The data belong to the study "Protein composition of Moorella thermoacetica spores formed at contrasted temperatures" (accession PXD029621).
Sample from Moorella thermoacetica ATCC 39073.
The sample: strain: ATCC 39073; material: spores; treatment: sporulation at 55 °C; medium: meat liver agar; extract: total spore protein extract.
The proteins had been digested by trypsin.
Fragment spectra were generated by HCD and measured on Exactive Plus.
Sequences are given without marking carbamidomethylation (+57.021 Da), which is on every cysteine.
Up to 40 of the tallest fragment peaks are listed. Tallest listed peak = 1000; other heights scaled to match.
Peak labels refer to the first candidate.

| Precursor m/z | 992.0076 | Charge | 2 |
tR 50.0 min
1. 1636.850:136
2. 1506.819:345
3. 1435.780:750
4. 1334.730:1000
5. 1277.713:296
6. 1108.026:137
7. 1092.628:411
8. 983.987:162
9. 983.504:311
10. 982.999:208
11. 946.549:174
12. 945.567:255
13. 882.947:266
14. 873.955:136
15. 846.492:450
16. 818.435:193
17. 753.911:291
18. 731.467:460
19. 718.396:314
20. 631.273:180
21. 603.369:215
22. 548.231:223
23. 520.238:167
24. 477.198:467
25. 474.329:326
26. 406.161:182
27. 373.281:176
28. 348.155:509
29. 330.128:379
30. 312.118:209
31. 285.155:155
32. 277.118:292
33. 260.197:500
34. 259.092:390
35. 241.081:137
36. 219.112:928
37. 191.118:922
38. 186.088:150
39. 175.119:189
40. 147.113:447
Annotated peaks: 147.113 [y1 +K], 260.197 [y2 +L], 373.281 [y3 +L], 474.329 [y4 +T], 603.369 [y5 +E], 731.467 [y6 +K], 846.492 [y7 +D], 945.567 [y8 +V], 1092.628 [y9 +F], 1277.713 [y11 +GQ], 1334.730 [y12 +G], 1435.780 [y13 +T], 718.396 [y13²⁺], 1506.819 [y14 +A], 753.911 [y14²⁺], 818.435 [y15²⁺ +E], 882.947 [y16²⁺ +E], 219.112 [b2 +AF], 348.155 [b3 +E], 477.198 [b4 +E], 548.231 [b5 +A], 873.955 [y16-H2O²⁺], 631.273 [b6-H2O], 191.118 [a2], 520.238 [a5], 982.999 [parent-H2O²⁺], 186.088 [int. GQ], 241.081 [int. EE-H2O], 259.092 [int. EE], 277.118 [int. FE], 312.118 [int. EEA-H2O], 330.128 [int. EEA], 406.161 [int. FEE], 983.504 [parent-H2O²⁺ 13C]
ID: AFEEATGGQFVDKETLLK, probability 0.99
Elemental formula: C89H139N21O30 | Monoisotopic mass: 1981.9997 Da | Precursor error: +0.5 ppm | Explained intensity: 93% | Bonds covered: 15 of 17 | Neutral mass: 1982.001 Da